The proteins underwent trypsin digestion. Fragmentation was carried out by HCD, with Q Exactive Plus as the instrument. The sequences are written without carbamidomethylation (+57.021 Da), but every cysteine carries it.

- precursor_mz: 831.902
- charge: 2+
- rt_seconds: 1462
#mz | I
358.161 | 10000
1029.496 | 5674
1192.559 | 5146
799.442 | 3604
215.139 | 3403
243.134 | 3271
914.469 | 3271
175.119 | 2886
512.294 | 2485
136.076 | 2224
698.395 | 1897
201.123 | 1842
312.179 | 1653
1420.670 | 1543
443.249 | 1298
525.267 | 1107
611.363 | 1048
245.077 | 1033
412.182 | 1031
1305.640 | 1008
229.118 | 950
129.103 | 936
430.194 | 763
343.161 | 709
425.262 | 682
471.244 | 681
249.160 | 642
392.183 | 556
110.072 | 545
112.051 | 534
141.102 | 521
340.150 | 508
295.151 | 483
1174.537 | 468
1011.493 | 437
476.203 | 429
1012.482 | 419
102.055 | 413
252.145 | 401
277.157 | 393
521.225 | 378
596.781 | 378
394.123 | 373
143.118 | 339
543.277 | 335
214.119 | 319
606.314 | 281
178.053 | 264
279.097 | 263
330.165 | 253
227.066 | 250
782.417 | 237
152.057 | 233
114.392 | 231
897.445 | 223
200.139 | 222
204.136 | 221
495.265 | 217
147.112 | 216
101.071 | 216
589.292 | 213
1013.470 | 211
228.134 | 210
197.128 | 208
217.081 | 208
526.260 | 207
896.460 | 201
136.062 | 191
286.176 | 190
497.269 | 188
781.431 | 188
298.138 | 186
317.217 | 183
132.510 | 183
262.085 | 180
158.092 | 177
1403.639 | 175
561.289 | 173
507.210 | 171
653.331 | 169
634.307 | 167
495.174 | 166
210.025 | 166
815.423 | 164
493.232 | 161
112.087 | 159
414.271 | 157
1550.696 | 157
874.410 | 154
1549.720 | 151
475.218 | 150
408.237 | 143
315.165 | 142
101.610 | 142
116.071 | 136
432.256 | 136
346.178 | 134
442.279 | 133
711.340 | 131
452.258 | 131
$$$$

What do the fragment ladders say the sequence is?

The precursor, m/z 831.902 with charge state 2+, has neutral mass 1661.789 Da.

From a start of water plus a proton (19.018), the y ions read from the C-terminal end:
y1 175.119: +156.101 = R
y2 312.179: +137.060 = H
y3 425.262: +113.083 = L/I
y4 512.294: +87.032 = S
y5 611.363: +99.069 = V
y6 698.395: +87.032 = S
y7 799.442: +101.047 = T
y8 914.469: +115.027 = D
y9 1029.496: +115.027 = D
y10 1192.559: +163.063 = Y
y11 1305.640: +113.081 = L/I
y12 1420.670: +115.030 = D
y13 1549.720: +129.050 = E
From the last y ion up to MH+: 113.08 = L/I

b ladder as read from the N-terminus, with a proton (1.007) as the base:
b2 243.134: +242.127 = possibly E + L/I, or K + N (order not shown)
b3 358.161: +115.027 = D
b4 471.244: +113.083 = L/I
b5 634.307: +163.063 = Y

We match the spectrum to LEDLYDDTSVSIHR, calculated mass 1661.790 Da. Note that the steps do not separate L from I.

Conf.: 99%
Ions assigned: imm E = 102.055; imm H = 110.072; imm R-NH3 = 112.087; imm Y = 136.076; y1-NH3 = 158.092; y1 = 175.119; internal SI = 201.123; a2 = 215.139; internal DT = 217.081; internal ED-H2O = 227.066; internal DL = 229.118; b2 = 243.134; internal ED = 245.077; internal LY-CO = 249.160; internal LY = 277.157; internal YD = 279.097; y2-NH3 = 295.151; y2 = 312.179; a3 = 330.165; b3-H2O = 340.150; b3 = 358.161; internal DLY = 392.183; internal YDD = 394.123; y3-NH3 = 408.237; y3 = 425.262; a4 = 443.249; b4 = 471.244; internal YDDT = 495.174; y4-NH3 = 495.265; internal DLYD = 507.210; y4 = 512.294; internal EDLY = 521.225; y10 2+ = 596.781; a5 = 606.314; y5 = 611.363; b5 = 634.307; y11 2+ = 653.331; y6 = 698.395; y7-H2O = 781.431; y7-NH3 = 782.417; y7 = 799.442; y8-H2O = 896.460; y8-NH3 = 897.445; y8 = 914.469; y9-H2O = 1011.493; y9 = 1029.496; y10 = 1192.559; y11 = 1305.640; y12-NH3 = 1403.639; y12 = 1420.670; y13 = 1549.720